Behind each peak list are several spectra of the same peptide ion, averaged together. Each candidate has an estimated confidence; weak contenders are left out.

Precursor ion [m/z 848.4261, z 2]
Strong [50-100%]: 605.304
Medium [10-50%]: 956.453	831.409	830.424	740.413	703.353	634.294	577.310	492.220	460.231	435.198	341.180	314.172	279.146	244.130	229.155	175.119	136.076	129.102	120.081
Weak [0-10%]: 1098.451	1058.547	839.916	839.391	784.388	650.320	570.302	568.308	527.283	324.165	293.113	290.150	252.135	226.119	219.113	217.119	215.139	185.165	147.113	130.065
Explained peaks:
120.081 imm. F
740.413 y6
175.119 y1
956.453 b8
839.391 p-H2O²⁺
839.916 p-NH3²⁺
Sequence: LQRQGEEDFLAFSR (0.60)

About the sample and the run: The sample under study is from Escherichia coli. The fragments were produced by HCD.